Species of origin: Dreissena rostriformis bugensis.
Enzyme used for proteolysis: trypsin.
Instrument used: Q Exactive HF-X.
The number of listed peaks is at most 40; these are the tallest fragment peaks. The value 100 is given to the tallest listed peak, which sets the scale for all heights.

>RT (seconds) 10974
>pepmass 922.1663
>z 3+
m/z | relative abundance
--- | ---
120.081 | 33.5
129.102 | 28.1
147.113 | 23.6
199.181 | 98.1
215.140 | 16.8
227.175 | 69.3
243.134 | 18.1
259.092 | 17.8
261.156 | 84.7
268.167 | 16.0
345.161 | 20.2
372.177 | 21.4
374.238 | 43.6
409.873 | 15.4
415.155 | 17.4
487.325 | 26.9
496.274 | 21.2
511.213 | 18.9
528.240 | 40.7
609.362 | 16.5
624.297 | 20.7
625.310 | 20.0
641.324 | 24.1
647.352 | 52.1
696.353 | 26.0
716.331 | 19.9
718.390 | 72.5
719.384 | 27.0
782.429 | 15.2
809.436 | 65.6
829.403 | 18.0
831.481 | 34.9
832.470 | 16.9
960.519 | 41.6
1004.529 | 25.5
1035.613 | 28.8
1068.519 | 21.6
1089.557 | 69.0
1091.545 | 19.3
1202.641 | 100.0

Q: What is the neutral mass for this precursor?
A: 2763.477 Da, calculated as (m/z − 1.00728) × 3.

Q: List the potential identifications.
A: IIAEDGPIIIGENNIIEELAC(cam)IINK
Estimated confidence: near certain

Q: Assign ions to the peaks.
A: 147.113 (y1) | 261.156 (y2) | 374.238 (y3) | 487.325 (y4) | 647.352 (y5) | 718.390 (y6) | 831.481 (y7) | 960.519 (y8) | 1089.557 (y9) | 1202.641 (y10) | 227.175 (b2) | 696.353 (b7) | 809.436 (b8) | 1035.613 (b10) | 129.102 (y1-H2O) | 199.181 (a2) | 215.140 (int IE-CO) | 243.134 (int IE) | 259.092 (int EE) | 268.167 (int GPI) | 345.161 (int LAC(cam)) | 372.177 (int IEE) | 415.155 (int GENN)